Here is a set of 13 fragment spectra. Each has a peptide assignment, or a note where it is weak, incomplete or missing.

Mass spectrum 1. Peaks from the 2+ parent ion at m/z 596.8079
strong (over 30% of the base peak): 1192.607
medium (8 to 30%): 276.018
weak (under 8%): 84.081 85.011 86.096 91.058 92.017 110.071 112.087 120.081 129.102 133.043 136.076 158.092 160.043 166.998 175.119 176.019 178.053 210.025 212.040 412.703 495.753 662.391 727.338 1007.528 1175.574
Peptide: NAPPEPVPPPR with a sodium ion in place of a proton (+21.982 Da) (unlocalised) [40%] / other [60%]
Precursor neutral mass: 1191.601 Da
Ion assignments: R-NH3 immonium = 112.087, a2 = 158.092, y1 = 175.119, y9-NH3++ = 495.753, y6 = 662.391, b7 = 727.338, y9 = 1007.528, prec = 1192.607

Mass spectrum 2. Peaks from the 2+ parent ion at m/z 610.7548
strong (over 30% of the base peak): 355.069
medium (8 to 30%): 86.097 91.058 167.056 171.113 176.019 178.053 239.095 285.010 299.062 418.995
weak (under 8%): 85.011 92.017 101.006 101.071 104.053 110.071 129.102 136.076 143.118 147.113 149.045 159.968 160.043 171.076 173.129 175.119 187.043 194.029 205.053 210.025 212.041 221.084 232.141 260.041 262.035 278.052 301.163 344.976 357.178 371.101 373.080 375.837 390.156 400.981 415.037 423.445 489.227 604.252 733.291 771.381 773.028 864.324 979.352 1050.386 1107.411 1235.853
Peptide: LGADM[+15.9949]ED[-18.0106]VC[+57.0215]GR [50%] / LGADM[+15.9949]E[-18.0106]DVC[+57.0215]GR [25%] / other [25%]
Precursor neutral mass: 1219.495 Da
Ion assignments, taking the likeliest candidate: L/I immonium = 86.097, M immonium = 104.053, a2 = 143.118, b2 = 171.113, y1 = 175.119, y2 = 232.141, b4 = 357.178, y7 = 864.324, y8 = 979.352, y9 = 1050.386, y10 = 1107.411

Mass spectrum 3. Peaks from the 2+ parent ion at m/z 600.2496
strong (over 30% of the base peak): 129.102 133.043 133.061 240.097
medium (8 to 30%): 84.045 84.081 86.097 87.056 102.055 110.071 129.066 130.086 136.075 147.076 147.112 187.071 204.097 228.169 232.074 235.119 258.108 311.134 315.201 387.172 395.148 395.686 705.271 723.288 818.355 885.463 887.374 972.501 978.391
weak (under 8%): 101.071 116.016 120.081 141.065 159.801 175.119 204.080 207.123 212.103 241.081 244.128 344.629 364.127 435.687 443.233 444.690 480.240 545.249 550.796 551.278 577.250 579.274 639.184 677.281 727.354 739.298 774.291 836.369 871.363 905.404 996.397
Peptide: EQAPHC[+57.0215]IC[+57.0215]AN [99%]
Theoretical neutral mass: 1198.4859 Da
Backbone bonds with an ion: 5 of 9
Precursor neutral mass: 1198.485 Da
Order not fixed by the main ion series: E1-Q2, A3-C6
Ion assignments: E-H2O immonium = 84.045, L/I immonium = 86.097, N immonium = 87.056, Q immonium = 101.071, a1 = 102.055, H immonium = 110.071, C(cam) immonium = 133.043, y1 = 133.061, y2-NH3 = 187.071, int(C[+57.0215]A-CO) = 204.080, y2 = 204.097, int(PH-CO) = 207.123, int(C[+57.0215]A) = 232.074, int(PH) = 235.119, b2-H2O = 240.097, b2-NH3 = 241.081, b2 = 258.108, b3-H2O = 311.134, y3 = 364.127, int(PHC[+57.0215]) = 395.148, b5-H2O = 545.249, b6-H2O = 705.271, b6 = 723.288, int(PHC[+57.0215]IC[+57.0215]A) = 739.298, b7-H2O = 818.355, b7 = 836.369, b8-H2O = 978.391, b8 = 996.397

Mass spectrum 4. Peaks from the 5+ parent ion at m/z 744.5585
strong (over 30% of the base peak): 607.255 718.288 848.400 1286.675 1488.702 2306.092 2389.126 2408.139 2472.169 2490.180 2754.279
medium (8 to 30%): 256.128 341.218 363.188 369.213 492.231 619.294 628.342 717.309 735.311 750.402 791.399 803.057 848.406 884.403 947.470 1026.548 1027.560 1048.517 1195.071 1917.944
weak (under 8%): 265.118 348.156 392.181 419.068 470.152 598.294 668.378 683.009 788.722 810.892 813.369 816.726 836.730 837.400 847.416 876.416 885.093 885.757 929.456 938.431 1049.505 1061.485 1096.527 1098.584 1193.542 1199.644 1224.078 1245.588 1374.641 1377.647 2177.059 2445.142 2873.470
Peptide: TPGIWLLHC[+57.0215]HVTDHIHAGMETTYTVLQN[+0.9840]EDTK [90%]
Theoretical neutral mass: 3717.7556 Da
Backbone bonds with an ion: 15 of 31
Precursor neutral mass: 3717.756 Da
Order not fixed by the main ion series: T1-G3, W5-L6, L7-H16, A17-M19, D30-K32
Ion assignments: b3 = 256.128, int(TY) = 265.118, a4 = 341.218, y3 = 363.188, b4 = 369.213, y4 = 492.231, y5 = 607.255, b6 = 668.378, y6-H2O = 717.309, y6-NH3 = 718.288, y6 = 735.311, b21+++ = 803.057, b22+++ = 836.730, y7 = 848.400, y8-H2O = 929.456, y8 = 947.470, y9 = 1048.517, b21-H2O++ = 1195.071, b22-H2O++ = 1245.588, b24-H2O++ = 1377.647, b16 = 1917.944, b19 = 2177.059, b20 = 2306.092, b21-H2O = 2389.126, b22-H2O = 2490.180, b24-H2O = 2754.279

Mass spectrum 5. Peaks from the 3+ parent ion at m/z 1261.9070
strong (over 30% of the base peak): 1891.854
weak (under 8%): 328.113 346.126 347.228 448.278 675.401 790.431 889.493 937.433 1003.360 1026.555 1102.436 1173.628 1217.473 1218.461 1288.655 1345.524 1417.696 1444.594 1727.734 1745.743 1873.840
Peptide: EVTC[+57.0215]RSKELTPSAQGSC[+57.0215]M[+15.9949]GDSWEGAPPAAHVSHAR as its M+1 isotope [25%] / EVTC[+57.0215]RSKELTPSAQGSC[+57.0215]MGDSW[+15.9949]EGAPPAAHVSHAR as its M+1 isotope [10%] / EVTC[+57.0215]RSKELTPSAQGSC[+57.0215]MGDSWEGAP[+15.9949]PAAHVSHAR as its M+1 isotope [5%] / EVTC[+57.0215]RSKELTPSAQGSC[+57.0215]MGDSWEGAPP[+15.9949]AAHVSHAR as its M+1 isotope [5%] / other [55%]
Precursor neutral mass: 3782.699 Da (M+1 peak)
Ion assignments, taking the likeliest candidate: b17-H2O++ = 937.433, b17-H2O = 1873.840, b17 = 1891.854

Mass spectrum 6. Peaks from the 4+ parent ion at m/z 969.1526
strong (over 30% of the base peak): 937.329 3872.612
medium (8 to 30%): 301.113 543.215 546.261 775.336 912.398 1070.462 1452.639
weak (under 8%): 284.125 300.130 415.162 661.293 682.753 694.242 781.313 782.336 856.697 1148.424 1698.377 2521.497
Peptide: DQGNQEQDPNISNGEEEEEKEPGEVGTHNDNQER and a sodium ion in place of a proton (+21.982 Da), position not fixed by the fragments [40%] / other [60%]
Precursor neutral mass: 3872.581 Da
Ion assignments: int(EPG) = 284.125, int(QGN) = 300.130, b3 = 301.113, b4 = 415.162, b5 = 543.215, y4 = 546.261, y5 = 661.293, b6 = 694.242, y6 = 775.336, y14-H2O++ = 782.336, y7 = 912.398, b8 = 937.329, y9 = 1070.462, b10 = 1148.424, y13 = 1452.639

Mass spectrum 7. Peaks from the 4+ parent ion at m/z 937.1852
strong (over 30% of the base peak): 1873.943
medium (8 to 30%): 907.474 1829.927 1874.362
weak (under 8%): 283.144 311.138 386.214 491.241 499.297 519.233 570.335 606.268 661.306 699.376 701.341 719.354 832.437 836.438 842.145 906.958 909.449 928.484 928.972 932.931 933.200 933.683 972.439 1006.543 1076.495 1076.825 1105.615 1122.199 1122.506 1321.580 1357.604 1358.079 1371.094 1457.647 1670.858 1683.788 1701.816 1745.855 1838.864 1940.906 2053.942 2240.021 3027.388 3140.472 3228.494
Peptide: YFAHSILTVSEEEWNTGETYTC[+57.0215]VVAHEALPNR with a sodium ion in place of a proton (+21.982 Da) (unlocalised) [90%]
Precursor neutral mass: 3744.712 Da
Ion assignments: a2 = 283.144, b2 = 311.138, y3 = 386.214, a4 = 491.241, y4 = 499.297, b4 = 519.233, y5 = 570.335, b5 = 606.268, y6 = 699.376, b6-H2O = 701.341, b6 = 719.354, b7 = 832.437, y7 = 836.438, y8 = 907.474, prec-NH3++++ = 932.931, y9 = 1006.543, y28+++ = 1076.495, y28+++ 13C = 1076.825, y10 = 1105.615, y29+++ = 1122.199, y23++ = 1357.604, y25++ = 1457.647, y16 = 1838.864, y18 = 2053.942, y19 = 2240.021, y26 = 3027.388, y27 = 3140.472

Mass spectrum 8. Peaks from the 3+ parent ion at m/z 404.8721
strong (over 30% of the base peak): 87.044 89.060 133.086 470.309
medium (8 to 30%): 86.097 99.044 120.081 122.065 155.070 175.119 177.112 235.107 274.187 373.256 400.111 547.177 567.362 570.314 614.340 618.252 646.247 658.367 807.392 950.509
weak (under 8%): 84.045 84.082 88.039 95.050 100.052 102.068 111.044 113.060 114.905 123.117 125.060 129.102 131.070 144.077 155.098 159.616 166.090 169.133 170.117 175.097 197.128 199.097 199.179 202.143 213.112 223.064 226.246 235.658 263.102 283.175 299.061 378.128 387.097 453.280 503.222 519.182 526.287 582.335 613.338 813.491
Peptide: DFDFVPPVVR with a sodium ion in place of a proton (+21.982 Da) (unlocalised) [90%]
Precursor neutral mass: 1211.594 Da
Ion assignments: a1 = 88.039, F immonium = 120.081, y1 = 175.119, a2 = 235.107, y4++ = 235.658, b2 = 263.102, y2 = 274.187, y3 = 373.256, b3 = 400.111, y4-NH3 = 453.280, y4 = 470.309, a4 = 519.182, b4 = 547.177, y5 = 567.362, a5 = 618.252, b5 = 646.247, y7 = 813.491, y8 = 950.509

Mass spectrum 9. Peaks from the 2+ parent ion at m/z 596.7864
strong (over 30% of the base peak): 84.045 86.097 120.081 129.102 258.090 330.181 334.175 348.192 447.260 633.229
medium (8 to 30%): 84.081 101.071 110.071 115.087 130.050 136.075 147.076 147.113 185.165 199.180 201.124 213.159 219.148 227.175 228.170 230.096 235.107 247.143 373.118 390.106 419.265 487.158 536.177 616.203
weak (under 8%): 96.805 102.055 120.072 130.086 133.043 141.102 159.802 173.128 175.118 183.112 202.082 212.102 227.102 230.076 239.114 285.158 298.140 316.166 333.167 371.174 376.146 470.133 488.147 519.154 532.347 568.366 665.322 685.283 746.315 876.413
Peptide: ISFVIPC[+57.0215]NN[+0.9840]Q [70%] / ISFVIPC[+57.0215]N[+0.9840]NQ [25%]
Precursor neutral mass: 1191.558 Da
Ion assignments, taking the likeliest candidate: Q-NH3 immonium = 84.045, L/I immonium = 86.097, Q immonium = 101.071, F immonium = 120.081, y1-NH3 = 130.050, C(cam) immonium = 133.043, y1 = 147.076, a2 = 173.128, b2-H2O = 183.112, int(VI-CO) = 185.165, b2 = 201.124, int(NN[+0.9840]-CO) = 202.082, int(VI) = 213.159, int(FV-CO) = 219.148, int(NN[+0.9840]) = 230.076, int(PC[+57.0215]-CO) = 230.096, int(SF) = 235.107, int(FV) = 247.143, int(PC[+57.0215]) = 258.090, int(SFV-H2O) = 316.166, b3-H2O = 330.181, int(SFV) = 334.175, b3 = 348.192, int(IPC[+57.0215]) = 371.174, y3 = 376.146, int(C[+57.0215]NN[+0.9840]) = 390.106, a4 = 419.265, b4 = 447.260, int(PC[+57.0215]NN[+0.9840]) = 487.158, y4-NH3 = 519.154, y4 = 536.177, y5-NH3 = 616.203, y5 = 633.229, y6 = 746.315

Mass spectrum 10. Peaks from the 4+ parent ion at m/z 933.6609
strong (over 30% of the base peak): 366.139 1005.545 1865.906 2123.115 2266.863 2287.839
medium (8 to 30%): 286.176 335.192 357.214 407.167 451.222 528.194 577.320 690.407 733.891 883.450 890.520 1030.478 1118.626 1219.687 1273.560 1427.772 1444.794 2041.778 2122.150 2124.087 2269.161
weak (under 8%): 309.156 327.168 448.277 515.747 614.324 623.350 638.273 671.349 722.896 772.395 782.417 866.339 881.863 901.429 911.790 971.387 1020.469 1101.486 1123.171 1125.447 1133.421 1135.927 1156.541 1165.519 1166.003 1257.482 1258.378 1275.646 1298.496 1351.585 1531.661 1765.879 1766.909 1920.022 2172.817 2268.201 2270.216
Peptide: RKEAEGTEEGGEEEDDEEMDPQTIDSLIELSTK with a sodium ion in place of a proton (+21.982 Da); the site is not settled [90%]
Precursor neutral mass: 3730.614 Da
Ion assignments: b6-H2O++ = 327.168, y3 = 335.192, y4 = 448.277, b8++ = 451.222, b9++ = 515.747, y5 = 577.320, b5 = 614.324, b6 = 671.349, y6 = 690.407, y13++ = 722.896, b7 = 772.395, y8 = 890.520, b8 = 901.429, y9 = 1005.545, b9 = 1030.478, y10 = 1118.626, b20-NH3++ = 1135.927, y20++ = 1165.519, y11 = 1219.687, b12 = 1273.560, b23-H2O++ = 1298.496, y24++ = 1351.585, y13-NH3 = 1427.772, y13 = 1444.794, b14 = 1531.661, b18 = 2041.778, b19 = 2172.817, b20 = 2287.839

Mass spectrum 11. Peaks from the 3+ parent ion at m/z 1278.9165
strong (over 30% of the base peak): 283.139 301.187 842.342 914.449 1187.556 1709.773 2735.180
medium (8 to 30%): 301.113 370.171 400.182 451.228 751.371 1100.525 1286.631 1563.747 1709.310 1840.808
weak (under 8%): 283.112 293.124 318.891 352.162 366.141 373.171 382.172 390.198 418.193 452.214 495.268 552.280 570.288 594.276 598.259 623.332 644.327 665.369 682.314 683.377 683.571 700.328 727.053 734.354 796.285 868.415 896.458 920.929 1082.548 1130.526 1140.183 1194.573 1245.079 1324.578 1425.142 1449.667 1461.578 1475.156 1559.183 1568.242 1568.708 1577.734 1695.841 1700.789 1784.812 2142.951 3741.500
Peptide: SVSGSPGQSVTISC[+57.0215]TGTSSDVGGYNYVSWYQQH[+57.0215]PGK [40%] / other [60%]
Precursor neutral mass: 3833.728 Da
Ion assignments: int(PGQ) = 283.139, y3 = 301.187, int(SPGQ) = 370.171, a5 = 390.198, b5-H2O = 400.182, b5 = 418.193, y4 = 495.268, int(PGQSVT) = 570.288, y9++ = 594.276, y5 = 623.332, b8-H2O = 682.314, b8 = 700.328, y6-NH3 = 734.354, y6 = 751.371, b10-H2O = 868.415, y7 = 914.449, y15++ = 920.929, b12-H2O = 1082.548, y8 = 1100.525, y9 = 1187.556, y10 = 1286.631, y23++ = 1324.578, y11 = 1449.667, y26++ = 1475.156, y28-H2O++ = 1559.183, y12 = 1563.747, y31-NH3++ = 1700.789, y31++ = 1709.310, y13-NH3 = 1709.773, y15 = 1840.808, b28 = 2735.180

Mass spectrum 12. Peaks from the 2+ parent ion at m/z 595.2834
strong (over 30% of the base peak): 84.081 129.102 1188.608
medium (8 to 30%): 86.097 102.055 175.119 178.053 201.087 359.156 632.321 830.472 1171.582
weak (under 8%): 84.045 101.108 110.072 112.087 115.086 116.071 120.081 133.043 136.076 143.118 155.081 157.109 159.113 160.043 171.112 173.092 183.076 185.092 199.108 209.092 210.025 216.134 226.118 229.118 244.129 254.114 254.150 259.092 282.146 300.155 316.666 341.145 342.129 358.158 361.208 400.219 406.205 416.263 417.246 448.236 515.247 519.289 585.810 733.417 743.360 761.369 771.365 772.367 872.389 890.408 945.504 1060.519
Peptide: EAVEEPSSKDV [95%]
Theoretical neutral mass: 1188.5510 Da
Backbone bonds with an ion: 7 of 10
Precursor neutral mass: 1188.552 Da
Order not fixed by the main ion series: P6-S7, K9-V11
Ion assignments: E-H2O immonium = 84.045, K-NH3 immonium = 84.081, K immonium = 101.108, a1 = 102.055, a2 = 173.092, b2-H2O = 183.076, b2 = 201.087, b3-H2O = 282.146, b3 = 300.155, y6++ = 316.666, y3 = 361.208, y4 = 448.236, y6 = 632.321, y7-H2O = 743.360, y7 = 761.369, y8 = 890.408, y10 = 1060.519

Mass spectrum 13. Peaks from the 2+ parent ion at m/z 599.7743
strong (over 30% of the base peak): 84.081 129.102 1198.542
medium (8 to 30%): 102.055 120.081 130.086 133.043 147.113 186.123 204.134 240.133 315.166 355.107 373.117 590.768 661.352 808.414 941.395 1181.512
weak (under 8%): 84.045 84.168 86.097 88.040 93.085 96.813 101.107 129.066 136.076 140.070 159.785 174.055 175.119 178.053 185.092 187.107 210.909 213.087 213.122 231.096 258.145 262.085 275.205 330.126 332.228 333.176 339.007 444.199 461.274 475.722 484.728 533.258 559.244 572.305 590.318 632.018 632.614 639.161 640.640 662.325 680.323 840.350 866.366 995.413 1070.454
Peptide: KETC[+57.0215]FAEEGK [90%] / ETC[+57.0215]FAEEGKK [10%]
Theoretical neutral mass: 1197.5336 Da
Backbone bonds with an ion: 8 of 9
Precursor neutral mass: 1197.534 Da
Order not fixed by the main ion series: A6-E7
Ion assignments, taking the likeliest candidate: E-H2O immonium = 84.045, K-NH3 immonium = 84.081, a1 = 101.107, E immonium = 102.055, F immonium = 120.081, y1-H2O = 129.102, y1-NH3 = 130.086, C(cam) immonium = 133.043, y1 = 147.113, y2-H2O = 186.123, y2-NH3 = 187.107, y2 = 204.134, b2-H2O = 240.133, b2 = 258.145, y3-H2O = 315.166, y3 = 333.176, y5 = 533.258, prec-H2O++ = 590.768, y6 = 680.323, y7 = 840.350, b7 = 866.366, y8 = 941.395, b8 = 995.413, y9 = 1070.454, prec = 1198.542

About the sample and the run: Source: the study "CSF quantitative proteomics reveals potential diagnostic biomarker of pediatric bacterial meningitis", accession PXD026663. Organism of origin: Homo sapiens. Cleavage enzyme: trypsin. Instrument of acquisition: Q Exactive. Note that fragments of known charge are reported as if singly charged.